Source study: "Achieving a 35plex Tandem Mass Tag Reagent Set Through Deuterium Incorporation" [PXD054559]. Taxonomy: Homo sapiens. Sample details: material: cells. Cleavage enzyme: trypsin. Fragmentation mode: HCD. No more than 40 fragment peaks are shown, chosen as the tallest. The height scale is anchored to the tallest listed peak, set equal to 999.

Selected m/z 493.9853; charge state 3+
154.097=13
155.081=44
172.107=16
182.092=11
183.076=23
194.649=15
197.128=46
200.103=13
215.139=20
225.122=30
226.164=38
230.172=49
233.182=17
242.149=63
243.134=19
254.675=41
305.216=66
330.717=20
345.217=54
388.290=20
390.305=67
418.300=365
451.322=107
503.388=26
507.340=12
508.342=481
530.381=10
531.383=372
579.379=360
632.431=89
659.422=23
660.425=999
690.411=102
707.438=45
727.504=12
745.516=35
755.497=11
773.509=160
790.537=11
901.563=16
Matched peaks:
- 451.322: y1
- 226.164: y1++
- 508.342: y2
- 254.675: y2++
- 579.379: y3
- 707.438: y4
- 418.300: b1
- 531.383: b2
- 660.425: b3
- 773.509: b4
- 901.563: b5
- 690.411: y4-NH3
- 755.497: b4-H2O
- 390.305: a1
- 503.388: a2
- 632.431: a3
- 745.516: a4
- 172.107: internal QA-CO
- 200.103: internal QA
- 215.139: internal IE-CO
- 225.122: internal IE-H2O
- 242.149: internal LQ
- 243.134: internal IE
- 305.216: whole tag
Peptide: [+304.2071]-LIELQAGK[+304.2071]
Confidence: 99%
Precursor error: +1.6 ppm
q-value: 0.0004
Species: Homo sapiens